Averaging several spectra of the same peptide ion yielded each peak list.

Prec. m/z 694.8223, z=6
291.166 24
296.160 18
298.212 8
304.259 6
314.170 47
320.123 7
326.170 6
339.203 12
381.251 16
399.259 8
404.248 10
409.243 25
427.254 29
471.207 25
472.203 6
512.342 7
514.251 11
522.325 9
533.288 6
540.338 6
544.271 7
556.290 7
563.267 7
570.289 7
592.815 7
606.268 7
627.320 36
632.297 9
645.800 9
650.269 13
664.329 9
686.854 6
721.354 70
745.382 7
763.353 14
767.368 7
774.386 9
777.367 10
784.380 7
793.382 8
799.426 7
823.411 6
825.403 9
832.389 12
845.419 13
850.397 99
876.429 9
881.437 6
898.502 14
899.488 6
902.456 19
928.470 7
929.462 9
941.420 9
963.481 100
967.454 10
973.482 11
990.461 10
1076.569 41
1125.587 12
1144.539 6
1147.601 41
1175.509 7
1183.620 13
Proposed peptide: KPNYHADDIAAAC[Carbamidomethyl]DTLHEFDLPEHLVVDFSHGNC[Carbamidomethyl]QK
Reliability: 0.60
Fragment ions: 627.32 = y16 3+, 471.21 = b8 2+, 832.39 = b22 3+, 514.25 = y13 3+, 941.42 = b8, 645.80 = y11 2+, 563.27 = b10 2+, 1175.51 = y31 3+, 606.27 = y5

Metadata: Sampled organism(s): Escherichia coli. The experiment used HCD for fragmentation.